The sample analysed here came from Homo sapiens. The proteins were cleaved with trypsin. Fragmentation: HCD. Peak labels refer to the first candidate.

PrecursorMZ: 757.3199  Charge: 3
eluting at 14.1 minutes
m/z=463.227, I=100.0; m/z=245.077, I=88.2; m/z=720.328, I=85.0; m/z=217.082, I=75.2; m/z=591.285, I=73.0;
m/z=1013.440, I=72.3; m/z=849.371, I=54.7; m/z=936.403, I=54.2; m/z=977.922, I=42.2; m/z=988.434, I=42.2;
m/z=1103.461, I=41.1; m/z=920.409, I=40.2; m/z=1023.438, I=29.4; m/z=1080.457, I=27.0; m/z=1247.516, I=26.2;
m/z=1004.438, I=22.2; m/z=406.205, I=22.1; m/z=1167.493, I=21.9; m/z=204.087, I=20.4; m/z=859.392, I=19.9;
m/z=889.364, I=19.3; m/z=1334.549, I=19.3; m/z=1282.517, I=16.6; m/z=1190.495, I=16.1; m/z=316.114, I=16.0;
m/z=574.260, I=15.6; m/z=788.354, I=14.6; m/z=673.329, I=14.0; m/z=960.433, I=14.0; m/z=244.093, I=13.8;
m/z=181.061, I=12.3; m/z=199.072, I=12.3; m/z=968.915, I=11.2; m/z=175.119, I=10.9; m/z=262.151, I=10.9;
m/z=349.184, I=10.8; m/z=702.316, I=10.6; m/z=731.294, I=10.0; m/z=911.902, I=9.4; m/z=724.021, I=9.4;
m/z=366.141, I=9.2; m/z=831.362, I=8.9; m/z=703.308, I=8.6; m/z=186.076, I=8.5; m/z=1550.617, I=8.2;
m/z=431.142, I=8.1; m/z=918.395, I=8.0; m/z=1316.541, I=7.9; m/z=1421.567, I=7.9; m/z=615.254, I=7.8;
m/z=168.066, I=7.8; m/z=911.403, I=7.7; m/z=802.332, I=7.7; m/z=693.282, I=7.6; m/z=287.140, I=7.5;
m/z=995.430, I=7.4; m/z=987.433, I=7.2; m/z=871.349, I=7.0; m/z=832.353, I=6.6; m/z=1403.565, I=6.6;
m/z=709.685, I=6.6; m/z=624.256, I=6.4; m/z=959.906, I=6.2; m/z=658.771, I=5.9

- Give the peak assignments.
  175.119 [y1]; 262.151 [y2]; 349.184 [y3]; 406.205 [y4]; 463.227 [y5]; 591.285 [y6]; 720.328 [y7]; 849.371 [y8]; 936.403 [y9]; 1023.438 [y10]; 1080.457 [y11]; 1167.493 [y12]; 1282.517 [y13]; 920.409 [y19²⁺]; 977.922 [y20²⁺]; 1013.440 [y21²⁺]; 245.077 [b2]; 316.114 [b3]; 431.142 [b4]; 731.294 [b7]; 802.332 [b8]; 889.364 [b9]; 988.434 [b10]; 1103.461 [b11]; 1190.495 [b12]; 1247.516 [b13]; 624.256 [b13²⁺]; 1334.549 [b14]; 1421.567 [b15]; 1550.617 [b16]; 574.260 [y6-NH3]; 287.140 [y6-H2O²⁺]; 702.316 [y7-H2O]; 703.308 [y7-NH3]; 831.362 [y8-H2O]; 918.395 [y9-H2O]; 911.403 [y19-H2O²⁺]; 911.902 [y19-NH3²⁺]; 968.915 [y20-H2O²⁺]; 1004.438 [y21-H2O²⁺]; 871.349 [b9-H2O]; 615.254 [b13-H2O²⁺]; 1316.541 [b14-H2O]; 658.771 [b14-H2O²⁺]; 1403.565 [b15-H2O]; 217.082 [a2]; 960.433 [a10]; 244.093 [int ADG]

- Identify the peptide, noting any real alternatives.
  DQ(+0.98)ADGSRASVDSGSSEEQGGSSR [99%]

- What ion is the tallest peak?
  The ion observed at m/z 463.227 is y5. It represents the last 5 residues (GGSSR), charge 1+.

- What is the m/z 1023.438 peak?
  m/z 1023.438 is due to y10, that is, the last 10 residues (SSEEQGGSSR), charge 1+.

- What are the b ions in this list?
  b2, b3, b4, b7, b8, b9, b10, b11, b12, b13, b14, b15 and b16.

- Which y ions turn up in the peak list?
  y1, y2, y3, y4, y5, y6, y7, y8, y9, y10, y11, y12, y13, y19, y20 and y21.